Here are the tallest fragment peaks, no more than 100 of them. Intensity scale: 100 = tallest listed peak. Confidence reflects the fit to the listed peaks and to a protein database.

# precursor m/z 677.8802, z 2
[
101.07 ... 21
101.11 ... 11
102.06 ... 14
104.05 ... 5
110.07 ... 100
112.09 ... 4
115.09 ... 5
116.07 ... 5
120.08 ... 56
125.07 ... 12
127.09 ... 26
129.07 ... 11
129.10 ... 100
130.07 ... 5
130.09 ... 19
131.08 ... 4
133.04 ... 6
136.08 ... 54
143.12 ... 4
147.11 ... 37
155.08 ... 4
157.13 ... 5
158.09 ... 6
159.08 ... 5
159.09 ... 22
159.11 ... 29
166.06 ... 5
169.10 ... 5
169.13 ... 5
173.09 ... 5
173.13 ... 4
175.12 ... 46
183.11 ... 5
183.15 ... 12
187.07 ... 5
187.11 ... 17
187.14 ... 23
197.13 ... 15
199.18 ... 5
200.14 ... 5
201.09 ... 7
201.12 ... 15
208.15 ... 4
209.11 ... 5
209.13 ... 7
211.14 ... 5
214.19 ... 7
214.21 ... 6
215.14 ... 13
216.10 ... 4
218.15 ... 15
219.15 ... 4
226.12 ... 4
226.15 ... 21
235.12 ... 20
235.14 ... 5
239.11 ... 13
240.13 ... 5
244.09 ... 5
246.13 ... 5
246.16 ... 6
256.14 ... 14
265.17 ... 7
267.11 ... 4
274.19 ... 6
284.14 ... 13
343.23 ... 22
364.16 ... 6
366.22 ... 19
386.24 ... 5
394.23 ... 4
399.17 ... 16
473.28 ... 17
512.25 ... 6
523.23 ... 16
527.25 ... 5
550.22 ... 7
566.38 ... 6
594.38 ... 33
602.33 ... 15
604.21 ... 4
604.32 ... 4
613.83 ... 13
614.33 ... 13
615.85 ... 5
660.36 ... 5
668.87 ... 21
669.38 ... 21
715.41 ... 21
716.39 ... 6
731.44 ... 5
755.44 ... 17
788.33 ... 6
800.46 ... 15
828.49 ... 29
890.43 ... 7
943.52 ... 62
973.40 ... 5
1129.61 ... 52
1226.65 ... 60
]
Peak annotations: 175.12 [y1 +R] | 473.28 [y4 +QGL] | 602.33 [y5 +E] | 715.41 [y6 +I] | 828.49 [y7 +L] | 943.52 [y8 +D] | 1129.61 [y9 +W] | 1226.65 [y10 +P] | 613.83 [y10^2] | 226.15 [b2 +KP] | 158.09 [y1-17] | 208.15 [b2-18] | 209.13 [b2-17] | 394.23 [b3-18] | 101.11 [a1] | 668.87 [precursor-18^2] | 399.17 [internal PWD] | 512.25 [internal PWDL] | 101.07 [imm(Q)] | 102.06 [imm(E)] | 112.09 [imm(R-17)] | 159.09 [imm(W)] | 614.33 [y10^2 iso1] | 669.38 [precursor-18^2 iso1]
Best match: KPWDLIEQGLR
Reliability: 99%
Not ruled out: none
Calculated monoisotopic mass: 1353.7405 Da
Error: +4.0 ppm
Share of listed intensity explained: 34%
Cleavages seen: 8 of 10
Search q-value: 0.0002
Taxon: Dreissena polymorpha
Stretches of unproven order: Q8-L10

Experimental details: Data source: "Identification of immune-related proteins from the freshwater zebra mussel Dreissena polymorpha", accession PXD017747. The sample originates from Dreissena polymorpha. Digestion enzyme: trypsin. Spectrometer: Q Exactive HF.